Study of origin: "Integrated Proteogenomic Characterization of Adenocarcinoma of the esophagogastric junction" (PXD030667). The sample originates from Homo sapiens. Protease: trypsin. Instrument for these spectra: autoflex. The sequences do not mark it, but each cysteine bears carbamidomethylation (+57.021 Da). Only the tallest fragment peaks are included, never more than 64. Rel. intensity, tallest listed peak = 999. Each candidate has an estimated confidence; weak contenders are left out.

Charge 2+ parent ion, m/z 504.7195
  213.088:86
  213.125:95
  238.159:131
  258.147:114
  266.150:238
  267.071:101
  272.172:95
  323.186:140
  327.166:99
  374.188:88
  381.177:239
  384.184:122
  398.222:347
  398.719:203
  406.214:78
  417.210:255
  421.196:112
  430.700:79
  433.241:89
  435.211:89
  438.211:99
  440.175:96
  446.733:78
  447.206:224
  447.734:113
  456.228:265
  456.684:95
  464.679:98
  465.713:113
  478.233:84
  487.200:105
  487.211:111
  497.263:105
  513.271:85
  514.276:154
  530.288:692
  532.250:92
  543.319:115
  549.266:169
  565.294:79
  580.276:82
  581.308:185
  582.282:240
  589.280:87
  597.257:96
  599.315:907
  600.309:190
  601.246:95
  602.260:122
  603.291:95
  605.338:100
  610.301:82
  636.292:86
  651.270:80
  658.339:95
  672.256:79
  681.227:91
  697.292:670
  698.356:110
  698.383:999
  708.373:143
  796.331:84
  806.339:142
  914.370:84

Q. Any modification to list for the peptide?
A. Yes. Modification list: phosphorylation on S4.

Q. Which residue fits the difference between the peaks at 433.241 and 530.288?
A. Difference 97.047, in line with proline (P) (residue mass 97.053).

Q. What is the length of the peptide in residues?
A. 9 residues in total.

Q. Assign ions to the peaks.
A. y4 at 433.241, y5 at 530.288, y6 at 697.292, y8++ at 447.206, b2 at 213.088, y2-NH3 at 258.147, y5-NH3 at 513.271, y6-H3PO4 at 599.315, y7-H3PO4 at 698.383, y8-H3PO4++ at 398.222, y8-H2O++ at 438.211, b4-H3PO4 at 381.177, b5-H3PO4 at 478.233, b6-H3PO4 at 549.266, b7-H3PO4 at 636.292

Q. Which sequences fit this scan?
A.
1. DPVS(+79.97)PASQK | 0.99

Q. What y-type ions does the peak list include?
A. y4, y5, y6 and y8.

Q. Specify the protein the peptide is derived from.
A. TP53-binding protein 1 (TP53BP1, Q12888), residues 1098 to 1106.